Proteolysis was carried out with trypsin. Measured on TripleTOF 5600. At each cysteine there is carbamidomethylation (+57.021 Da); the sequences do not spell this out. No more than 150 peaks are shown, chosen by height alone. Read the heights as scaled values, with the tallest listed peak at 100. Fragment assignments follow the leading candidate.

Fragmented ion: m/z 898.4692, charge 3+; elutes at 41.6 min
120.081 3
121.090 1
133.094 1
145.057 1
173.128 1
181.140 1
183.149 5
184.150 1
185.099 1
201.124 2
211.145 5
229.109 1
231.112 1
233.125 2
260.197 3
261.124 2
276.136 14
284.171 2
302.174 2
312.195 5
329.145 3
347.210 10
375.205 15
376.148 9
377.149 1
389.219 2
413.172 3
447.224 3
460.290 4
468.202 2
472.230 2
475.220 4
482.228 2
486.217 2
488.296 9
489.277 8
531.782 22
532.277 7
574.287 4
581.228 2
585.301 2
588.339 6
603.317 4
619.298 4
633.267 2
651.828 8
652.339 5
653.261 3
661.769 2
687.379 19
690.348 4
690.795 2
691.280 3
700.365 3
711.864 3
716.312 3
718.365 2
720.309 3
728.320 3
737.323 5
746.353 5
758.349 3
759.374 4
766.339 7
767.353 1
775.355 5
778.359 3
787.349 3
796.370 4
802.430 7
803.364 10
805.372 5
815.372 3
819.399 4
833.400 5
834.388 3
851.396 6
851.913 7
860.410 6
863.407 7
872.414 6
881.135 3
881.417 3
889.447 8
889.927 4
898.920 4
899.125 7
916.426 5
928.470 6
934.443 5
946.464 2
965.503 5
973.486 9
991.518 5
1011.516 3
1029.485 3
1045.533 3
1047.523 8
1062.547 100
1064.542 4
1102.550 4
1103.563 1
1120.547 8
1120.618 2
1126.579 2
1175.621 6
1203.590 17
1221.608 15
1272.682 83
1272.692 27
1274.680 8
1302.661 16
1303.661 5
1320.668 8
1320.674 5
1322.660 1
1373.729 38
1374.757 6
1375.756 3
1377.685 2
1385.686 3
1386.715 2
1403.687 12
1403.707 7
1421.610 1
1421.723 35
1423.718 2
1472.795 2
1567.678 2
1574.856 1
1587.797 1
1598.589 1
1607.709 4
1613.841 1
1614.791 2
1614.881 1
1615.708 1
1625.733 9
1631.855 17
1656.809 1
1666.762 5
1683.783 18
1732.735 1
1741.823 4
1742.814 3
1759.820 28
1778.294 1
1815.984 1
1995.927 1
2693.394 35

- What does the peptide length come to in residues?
  25 residues in total.

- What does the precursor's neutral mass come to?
  The calculation (m/z − 1.00728) × 3 returns 2692.386 Da.

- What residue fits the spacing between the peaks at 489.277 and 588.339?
  The separation is 99.062, consistent with valine (V) at residue mass 99.068.

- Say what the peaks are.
  - Imm-F, 120.08
- int. TV-CO, 173.13
- int. PI-CO, 183.15
- int. TV, 201.12
- int. PI, 211.15
- y2, 260.20
- int. PY, 261.12
- b3, 276.14
- int. STL, 302.17
- int. TPI, 312.20
- int. VND, 329.15
- a4, 347.21
- b4, 375.21
- int. PYDV, 475.22
- b5, 488.30
- y4, 489.28
- y9 2+, 531.78
- int. PYDVV, 574.29
- b6-H2O, 585.30
- y5, 588.34
- b6, 603.32
- y12 2+, 687.38
- b7, 690.35
- b8-H2O, 759.37
- y7, 802.43
- b9-H2O, 860.41
- y8, 965.50
- b10-H2O, 973.49
- b10, 991.52
- y9-NH3, 1045.53
- y9, 1062.55
- b11-H2O, 1102.55
- b11, 1120.55
- y10, 1175.62
- b12-H2O, 1203.59
- b12, 1221.61
- y11, 1272.68
- y23-NH3 2+, 1274.68
- b13-H2O, 1302.66
- b13-H2O isotope, 1303.66
- b13, 1320.67
- y12, 1373.73
- b14-H2O, 1403.71
- b14, 1421.72
- y13, 1472.80
- b16-H2O, 1613.84
- b16, 1631.86
- y16, 1815.98
- precursor, 2693.39

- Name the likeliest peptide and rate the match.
  - AGFVLDSSTLETVTPIPYDVVNDLK	99%

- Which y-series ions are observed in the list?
  y2, y4, y5, y7, y8, y9, y10, y11, y12, y13 and y16.

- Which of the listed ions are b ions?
  b3, b4, b5, b6, b7, b10, b11, b12, b13, b14 and b16.

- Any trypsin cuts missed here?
  There are none.

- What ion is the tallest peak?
  m/z 1062.547 corresponds to y9, i.e. the last 9 residues (PYDVVNDLK), charge 1+.